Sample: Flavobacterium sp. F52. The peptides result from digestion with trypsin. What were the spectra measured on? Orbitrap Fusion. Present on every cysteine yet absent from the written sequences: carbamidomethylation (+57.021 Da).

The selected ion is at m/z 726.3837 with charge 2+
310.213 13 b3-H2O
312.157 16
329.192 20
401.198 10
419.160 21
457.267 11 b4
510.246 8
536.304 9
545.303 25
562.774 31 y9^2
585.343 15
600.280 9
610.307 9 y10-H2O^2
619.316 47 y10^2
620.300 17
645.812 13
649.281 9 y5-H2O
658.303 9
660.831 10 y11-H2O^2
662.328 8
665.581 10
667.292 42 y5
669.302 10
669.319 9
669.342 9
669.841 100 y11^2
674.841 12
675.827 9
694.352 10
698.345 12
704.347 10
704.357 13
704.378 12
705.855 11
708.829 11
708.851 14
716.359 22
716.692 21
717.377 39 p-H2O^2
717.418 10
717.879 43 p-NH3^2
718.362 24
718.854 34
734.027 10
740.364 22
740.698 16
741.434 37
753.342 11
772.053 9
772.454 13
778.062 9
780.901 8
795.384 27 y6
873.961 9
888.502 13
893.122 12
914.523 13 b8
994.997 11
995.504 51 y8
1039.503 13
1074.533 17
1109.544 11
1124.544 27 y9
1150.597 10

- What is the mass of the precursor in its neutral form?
  1450.753 Da, from (m/z − 1.00728) × 2.

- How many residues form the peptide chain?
  12 amino acid residues.

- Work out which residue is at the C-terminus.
  Residue: lysine (K).

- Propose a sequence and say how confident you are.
  ITIESLKEEFDK 99%